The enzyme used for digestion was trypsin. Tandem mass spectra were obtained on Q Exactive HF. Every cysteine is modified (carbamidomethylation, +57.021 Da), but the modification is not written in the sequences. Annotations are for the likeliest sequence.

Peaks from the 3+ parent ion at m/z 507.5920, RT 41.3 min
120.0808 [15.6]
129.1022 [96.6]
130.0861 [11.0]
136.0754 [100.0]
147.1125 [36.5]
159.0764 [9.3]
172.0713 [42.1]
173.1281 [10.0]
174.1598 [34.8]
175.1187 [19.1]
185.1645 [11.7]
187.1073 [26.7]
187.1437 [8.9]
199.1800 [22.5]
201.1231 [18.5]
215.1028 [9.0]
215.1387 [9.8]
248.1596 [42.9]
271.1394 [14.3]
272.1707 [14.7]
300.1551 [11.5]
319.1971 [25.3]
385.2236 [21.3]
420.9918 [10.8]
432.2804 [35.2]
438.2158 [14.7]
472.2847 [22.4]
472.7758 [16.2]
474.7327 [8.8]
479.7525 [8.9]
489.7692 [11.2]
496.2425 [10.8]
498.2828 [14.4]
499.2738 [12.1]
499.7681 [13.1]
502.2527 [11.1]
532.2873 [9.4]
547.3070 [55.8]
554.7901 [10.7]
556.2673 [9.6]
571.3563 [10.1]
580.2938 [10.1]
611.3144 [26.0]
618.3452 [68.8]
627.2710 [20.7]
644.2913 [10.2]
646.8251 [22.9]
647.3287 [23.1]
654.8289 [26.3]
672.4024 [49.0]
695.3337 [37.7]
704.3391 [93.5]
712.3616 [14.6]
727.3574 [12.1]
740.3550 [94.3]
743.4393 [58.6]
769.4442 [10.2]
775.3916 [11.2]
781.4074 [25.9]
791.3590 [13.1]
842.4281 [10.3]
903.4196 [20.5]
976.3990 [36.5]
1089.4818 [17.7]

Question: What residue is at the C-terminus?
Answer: Lysine, written K.

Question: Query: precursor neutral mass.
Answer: From (m/z − 1.00728) × 3 we get 1519.754 Da.

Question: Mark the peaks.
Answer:
y1: 147.1125
y2: 248.1596
y3: 319.1971
y4: 432.2804
y5: 547.3070
y6: 618.3452
y7: 781.4074
y11(2+): 646.8251
y12(2+): 704.3391
b5: 611.3144
b6: 740.3550
b7: 903.4196
b9: 1089.4818
y1-18: 129.1022
y1-17: 130.0861
y12-18(2+): 695.3337
a2: 201.1231
a6: 712.3616
ADI internal: 300.1551
immonium Y: 136.0754
y11(2+) iso1: 647.3287

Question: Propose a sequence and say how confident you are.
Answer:
1. IDRPEEYADIATK (99%)

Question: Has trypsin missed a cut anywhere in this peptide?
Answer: No site was missed.

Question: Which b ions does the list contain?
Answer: b5, b6, b7 and b9.

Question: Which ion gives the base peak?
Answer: The peak at m/z 136.0754 is assigned to immonium Y, which represents the immonium ion of tyrosine.

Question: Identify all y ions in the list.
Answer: y1, y2, y3, y4, y5, y6, y7, y11 and y12.